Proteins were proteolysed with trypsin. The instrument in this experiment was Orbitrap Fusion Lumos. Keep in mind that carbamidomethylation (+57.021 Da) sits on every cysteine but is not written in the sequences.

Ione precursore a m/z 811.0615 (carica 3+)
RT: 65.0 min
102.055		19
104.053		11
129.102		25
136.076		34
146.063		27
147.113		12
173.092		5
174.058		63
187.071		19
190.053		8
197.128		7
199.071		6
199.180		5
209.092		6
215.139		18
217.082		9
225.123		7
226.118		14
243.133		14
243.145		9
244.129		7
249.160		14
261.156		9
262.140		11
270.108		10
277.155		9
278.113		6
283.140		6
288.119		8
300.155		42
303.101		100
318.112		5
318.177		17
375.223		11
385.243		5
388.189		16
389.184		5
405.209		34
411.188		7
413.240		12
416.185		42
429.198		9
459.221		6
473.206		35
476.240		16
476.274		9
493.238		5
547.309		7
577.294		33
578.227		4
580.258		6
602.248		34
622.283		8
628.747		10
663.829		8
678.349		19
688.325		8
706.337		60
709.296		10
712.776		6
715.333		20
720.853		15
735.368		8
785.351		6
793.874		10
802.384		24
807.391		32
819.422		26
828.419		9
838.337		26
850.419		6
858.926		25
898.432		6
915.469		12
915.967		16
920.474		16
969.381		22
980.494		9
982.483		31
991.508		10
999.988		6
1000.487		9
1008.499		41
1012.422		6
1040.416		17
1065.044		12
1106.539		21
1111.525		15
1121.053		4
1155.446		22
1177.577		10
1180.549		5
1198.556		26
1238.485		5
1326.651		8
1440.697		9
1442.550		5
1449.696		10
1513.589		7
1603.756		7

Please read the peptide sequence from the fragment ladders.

For the precursor at m/z 811.0615 in charge state 3+, the neutral mass is 2430.163 Da.

y-ion ladder, read starting at the C-terminus, from H2O plus a proton (19.018):
y1 147.113: +128.095 = K
y2 261.156: +114.043 = N
y3 318.177: +57.021 = G
y4 405.209: +87.032 = S
y6 577.294: +172.085 = perhaps A + T (order unknown)
y7 706.337: +129.043 = E
y8 819.422: +113.085 = L/I
y9 982.483: +163.061 = Y
y10 1111.525: +129.042 = E
y11 1198.556: +87.031 = S
y12 1326.651: +128.095 = K
y13 1440.697: +114.046 = N
y14 1603.756: +163.059 = Y
The last y ion falls 827.41 short of MH+, which corresponds to an unresolved gap

b ladder from the N-terminus, baseline proton = 1.007:
b1 174.058: +173.051 = M with the terminal +42.01
b2 303.101: +129.043 = E
b3 416.185: +113.084 = L/I
b4 473.206: +57.021 = G
b5 602.248: +129.042 = E
b6 715.333: +113.085 = L/I
b7 828.419: +113.086 = L/I
b ion 1449.696: +621.277 = an unresolved gap

That gives [+42.0106]-MELGELLYNKSEYLE<172.085>SGNK; these steps do not settle the rest. Any L could be I.

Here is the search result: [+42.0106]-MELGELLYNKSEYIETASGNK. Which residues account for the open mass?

Gap 172.085 -> TA (172.085)
Calculated mass 2430.162 Da; observed 2430.163 Da.

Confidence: 99%
Labelled peaks:
- Imm-E, 102.06
- Imm-M, 104.05
- y1-H2O, 129.10
- Imm-Y, 136.08
- a1, 146.06
- y1, 147.11
- int TA, 173.09
- b1, 174.06
- int GE, 187.07
- int SE-H2O, 199.07
- int EL-CO, 215.14
- int SE, 217.08
- int EL-H2O, 225.12
- int EL, 243.13
- y2-H2O, 243.15
- y2-NH3, 244.13
- int LY-CO, 249.16
- y2, 261.16
- int LY, 277.16
- int YN, 278.11
- int ELG, 300.16
- b2, 303.10
- y3, 318.18
- a3, 388.19
- y4, 405.21
- int LGEL, 413.24
- b3, 416.19
- int ELGE, 429.20
- y5-NH3, 459.22
- b4, 473.21
- int YNKS, 493.24
- y6, 577.29
- b5, 602.25
- y12 2+, 663.83
- y7-H2O, 688.33
- y7, 706.34
- b6, 715.33
- y13 2+, 720.85
- y14-NH3 2+, 793.87
- y14 2+, 802.38
- y8, 819.42
- b7, 828.42
- y15-NH3 2+, 850.42
- y15 2+, 858.93
- y16 2+, 915.47
- y16 2+ 13C, 915.97
- y9, 982.48
- y18-NH3 2+, 999.99
- y18-NH3 2+ 13C, 1000.49
- y18 2+, 1008.50
- y19 2+, 1065.04
- y10, 1111.53
- y20-NH3 2+, 1121.05
- y11-H2O, 1180.55
- y11, 1198.56
- y12, 1326.65
- y13, 1440.70
- b12, 1449.70
- y14, 1603.76